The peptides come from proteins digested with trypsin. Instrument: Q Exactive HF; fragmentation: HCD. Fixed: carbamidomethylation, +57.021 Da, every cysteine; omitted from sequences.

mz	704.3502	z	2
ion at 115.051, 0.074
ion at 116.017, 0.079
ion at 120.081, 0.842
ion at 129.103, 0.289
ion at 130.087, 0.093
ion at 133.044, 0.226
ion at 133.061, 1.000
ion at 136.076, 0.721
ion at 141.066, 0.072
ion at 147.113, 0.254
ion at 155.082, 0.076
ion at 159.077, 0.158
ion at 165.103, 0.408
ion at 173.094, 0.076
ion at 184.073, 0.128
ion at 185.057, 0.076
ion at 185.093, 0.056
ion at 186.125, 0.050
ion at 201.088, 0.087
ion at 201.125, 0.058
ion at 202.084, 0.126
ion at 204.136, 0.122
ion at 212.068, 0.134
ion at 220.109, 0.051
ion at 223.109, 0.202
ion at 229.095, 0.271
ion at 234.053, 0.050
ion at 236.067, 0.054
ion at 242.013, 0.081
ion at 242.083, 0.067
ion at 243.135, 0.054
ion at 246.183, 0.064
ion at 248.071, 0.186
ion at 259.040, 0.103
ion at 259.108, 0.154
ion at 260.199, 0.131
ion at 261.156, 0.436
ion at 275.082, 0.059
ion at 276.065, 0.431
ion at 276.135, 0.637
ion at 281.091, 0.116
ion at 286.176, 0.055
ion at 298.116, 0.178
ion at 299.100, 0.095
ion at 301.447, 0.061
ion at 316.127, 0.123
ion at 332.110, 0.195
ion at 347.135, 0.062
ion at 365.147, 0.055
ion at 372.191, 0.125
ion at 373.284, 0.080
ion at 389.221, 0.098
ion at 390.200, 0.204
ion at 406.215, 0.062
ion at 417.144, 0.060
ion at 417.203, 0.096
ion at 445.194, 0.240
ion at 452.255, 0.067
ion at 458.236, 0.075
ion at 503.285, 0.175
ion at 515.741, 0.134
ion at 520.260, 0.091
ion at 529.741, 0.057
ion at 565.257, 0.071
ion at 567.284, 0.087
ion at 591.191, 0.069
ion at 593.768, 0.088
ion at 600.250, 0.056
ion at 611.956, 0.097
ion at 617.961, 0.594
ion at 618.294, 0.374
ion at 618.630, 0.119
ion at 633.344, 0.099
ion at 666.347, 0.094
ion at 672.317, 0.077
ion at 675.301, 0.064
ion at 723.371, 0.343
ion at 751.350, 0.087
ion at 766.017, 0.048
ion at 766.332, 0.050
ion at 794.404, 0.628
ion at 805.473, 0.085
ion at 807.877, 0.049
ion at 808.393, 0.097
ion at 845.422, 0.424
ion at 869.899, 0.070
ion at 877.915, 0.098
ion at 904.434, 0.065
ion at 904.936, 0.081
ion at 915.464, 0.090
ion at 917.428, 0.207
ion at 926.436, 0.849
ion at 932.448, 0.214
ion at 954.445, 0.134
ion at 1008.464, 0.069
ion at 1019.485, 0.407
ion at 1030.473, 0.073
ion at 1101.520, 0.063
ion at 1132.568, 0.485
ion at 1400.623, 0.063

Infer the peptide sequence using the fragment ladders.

Charge 2+ and m/z 704.3502 put the neutral mass of the precursor at 1406.686 Da.

y ladder, read from the C-terminal end, beginning with water plus a proton (19.018):
y1 147.113: +128.095 = K
y2 246.183: +99.070 = V
y3 406.215: +160.032 = C(+57.02)
y4 520.260: +114.045 = N
y5 633.344: +113.084 = L/I
y7 845.422: +212.078 = tentatively D + P, order unknown
y8 932.448: +87.026 = S
y9 1019.485: +87.037 = S
y10 1132.568: +113.083 = L/I
Last y -> MH+ (whole peptide): 275.13 = tentatively F + Q, or K + M(+15.99), order unknown

b series, reading in from the N-terminus, initial value a proton (1.007):
b2 276.135: +275.128 = tentatively F + Q, or K + M(+15.99), order unknown
b3 389.221: +113.086 = L/I

These singly charged ions give only part of the sequence: {275.128}LSS{212.078}LNCVK. Mass does not tell L from I, so L stands for either.

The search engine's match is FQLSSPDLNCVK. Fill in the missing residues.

FQ accounts for the 275.128 gap (calc. 275.127).
PD accounts for the 212.078 gap (calc. 212.080).
Calculated mass 1406.686 Da; observed 1406.686 Da.

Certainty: 0.99
Annotated peaks:
120.081 Imm-F
129.103 y(1)-H2O
130.087 y(1)-NH3
133.044 Imm-C(cam)
147.113 y(1)
246.183 y(2)
259.108 b(2)-NH3
276.135 b(2)
372.191 b(3)-NH3
389.221 b(3)
406.215 y(3)
458.236 b(4)-H2O
520.260 y(4)
600.250 int(PDLNC)
633.344 y(5)
845.422 y(7)
932.448 y(8)
1019.485 y(9)
1132.568 y(10)